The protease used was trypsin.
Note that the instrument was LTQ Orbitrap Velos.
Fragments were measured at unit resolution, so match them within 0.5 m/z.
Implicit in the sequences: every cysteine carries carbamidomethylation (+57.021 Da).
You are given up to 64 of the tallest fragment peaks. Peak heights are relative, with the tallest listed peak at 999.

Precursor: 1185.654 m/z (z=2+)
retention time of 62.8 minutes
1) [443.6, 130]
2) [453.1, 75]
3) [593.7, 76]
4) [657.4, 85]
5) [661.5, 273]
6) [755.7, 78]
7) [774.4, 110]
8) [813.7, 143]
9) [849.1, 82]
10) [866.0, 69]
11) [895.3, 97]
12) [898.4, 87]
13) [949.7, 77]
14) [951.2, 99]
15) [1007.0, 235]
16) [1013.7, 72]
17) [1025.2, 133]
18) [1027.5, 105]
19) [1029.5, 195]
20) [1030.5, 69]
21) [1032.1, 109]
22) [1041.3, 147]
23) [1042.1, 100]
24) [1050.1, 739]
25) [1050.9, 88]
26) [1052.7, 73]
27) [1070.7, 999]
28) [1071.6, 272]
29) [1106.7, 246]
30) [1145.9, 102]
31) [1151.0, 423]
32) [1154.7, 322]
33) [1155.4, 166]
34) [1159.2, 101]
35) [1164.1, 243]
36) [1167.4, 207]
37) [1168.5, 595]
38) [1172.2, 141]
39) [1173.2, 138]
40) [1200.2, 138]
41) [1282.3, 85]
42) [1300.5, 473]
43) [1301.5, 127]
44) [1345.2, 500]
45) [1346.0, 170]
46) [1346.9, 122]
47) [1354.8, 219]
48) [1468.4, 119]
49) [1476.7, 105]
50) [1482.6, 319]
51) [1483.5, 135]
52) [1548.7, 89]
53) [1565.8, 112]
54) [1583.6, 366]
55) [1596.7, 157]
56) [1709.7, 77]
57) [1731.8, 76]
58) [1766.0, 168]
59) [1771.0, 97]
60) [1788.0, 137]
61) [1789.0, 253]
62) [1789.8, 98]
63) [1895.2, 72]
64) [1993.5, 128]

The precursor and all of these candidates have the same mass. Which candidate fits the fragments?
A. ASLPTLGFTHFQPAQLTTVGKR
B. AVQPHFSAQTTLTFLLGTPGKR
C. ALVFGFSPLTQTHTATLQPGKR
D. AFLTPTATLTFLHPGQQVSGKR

A = ASLPTLGFTHFQPAQLTTVGKR. Matched b and y ions stand at 17 for A, 1 for B, 0 for C and 1 for D.

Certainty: 0.99
Fragment annotation: 774.4 y7, 1070.7 y10 +PAQ, 1482.6 y13 +HFQ, 1583.6 y14 +T, 866.0 y15^2+ +F, 1788.0 y16 +G, 951.2 y17^2+ +L, 1050.1 y19^2+ +PT, 1106.7 y20^2+ +L, 1025.2 b10, 1300.5 b12 +FQ, 1468.4 b14 +PA, 1596.7 b15 +Q, 1709.7 b16 +L, 1052.7 y10-H2O, 453.1 b5-NH3, 1071.6 y10 isotope, 1301.5 b12 isotope, 1483.5 y13 isotope